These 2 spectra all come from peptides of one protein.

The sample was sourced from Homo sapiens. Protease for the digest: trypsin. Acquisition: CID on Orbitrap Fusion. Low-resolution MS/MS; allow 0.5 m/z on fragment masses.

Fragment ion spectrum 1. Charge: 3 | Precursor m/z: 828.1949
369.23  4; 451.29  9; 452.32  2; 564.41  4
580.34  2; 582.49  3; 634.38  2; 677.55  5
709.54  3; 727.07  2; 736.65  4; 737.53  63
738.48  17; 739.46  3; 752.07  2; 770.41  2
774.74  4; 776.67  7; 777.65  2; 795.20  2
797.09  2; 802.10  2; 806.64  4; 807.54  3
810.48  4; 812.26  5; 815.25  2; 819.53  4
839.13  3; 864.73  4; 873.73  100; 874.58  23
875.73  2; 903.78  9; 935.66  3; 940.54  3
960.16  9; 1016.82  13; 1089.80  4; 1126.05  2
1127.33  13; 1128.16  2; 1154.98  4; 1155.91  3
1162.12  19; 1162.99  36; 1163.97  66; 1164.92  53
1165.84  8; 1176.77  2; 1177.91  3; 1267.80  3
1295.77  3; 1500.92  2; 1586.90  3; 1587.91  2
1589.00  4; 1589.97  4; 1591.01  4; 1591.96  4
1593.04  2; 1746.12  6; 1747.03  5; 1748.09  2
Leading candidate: [TMTpro]-K[TMTpro]PPPSK[TMTpro]EELLK[TMTpro] - 0.99
What each peak is: 369.23 b1 2+; 451.29 y1; 452.32 y1 M+1; 564.41 y2; 677.55 y3; 709.54 a1; 737.53 b1; 738.48 b1 M+1; 774.74 b6 2+; 776.67 y8 2+; 839.13 b7 2+; 864.73 y10-H2O 2+; 873.73 y10 2+; 903.78 b8 2+ or a3; 935.66 y5; 960.16 b9 2+; 1016.82 b10 2+; 1746.12 y10; 1747.03 y10 M+1

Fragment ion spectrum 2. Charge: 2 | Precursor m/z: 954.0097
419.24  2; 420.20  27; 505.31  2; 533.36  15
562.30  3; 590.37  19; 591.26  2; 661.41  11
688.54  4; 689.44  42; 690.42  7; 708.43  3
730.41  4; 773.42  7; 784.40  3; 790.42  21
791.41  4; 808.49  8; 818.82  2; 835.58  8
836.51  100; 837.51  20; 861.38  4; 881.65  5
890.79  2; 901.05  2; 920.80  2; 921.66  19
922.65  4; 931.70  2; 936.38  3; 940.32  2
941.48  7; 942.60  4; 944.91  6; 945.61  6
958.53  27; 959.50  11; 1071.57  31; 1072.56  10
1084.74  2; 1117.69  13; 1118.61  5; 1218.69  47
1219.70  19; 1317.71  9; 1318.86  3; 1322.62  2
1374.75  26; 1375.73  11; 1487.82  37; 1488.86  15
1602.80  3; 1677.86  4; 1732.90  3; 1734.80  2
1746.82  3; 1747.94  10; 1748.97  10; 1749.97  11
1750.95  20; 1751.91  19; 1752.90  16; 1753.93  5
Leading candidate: [TMTpro]-DLGVFIPAPMAQGMR - 0.99
What each peak is: 420.20 b1; 505.31 a2; 533.36 b2; 590.37 b3; 591.26 b3 M+1; 661.41 a4; 689.44 b4; 690.42 b4 M+1; 773.42 y7-NH3; 790.42 y7; 791.41 y7 M+1; 808.49 a5; 836.51 b5; 837.51 b5 M+1; 861.38 y8; 921.66 a6; 931.70 b6-H2O; 941.48 y9-NH3; 942.60 y9-NH3 M+1; 958.53 y9; 959.50 y9 M+1; 1071.57 y10; 1072.56 y10 M+1; 1117.69 b8; 1118.61 b8 M+1; 1218.69 y11; 1219.70 y11 M+1; 1317.71 y12; 1318.86 y12 M+1; 1374.75 y13; 1375.73 y13 M+1; 1487.82 y14; 1488.86 y14 M+1; 1732.90 b14

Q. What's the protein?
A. Eukaryotic translation initiation factor 4 gamma 2 (EIF4G2, P78344).

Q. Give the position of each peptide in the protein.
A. DLGVFIPAPMAQGMR (333-347), KPPPSKEELLK (536-546).

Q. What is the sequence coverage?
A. 26 of 907 residues, which is 3%.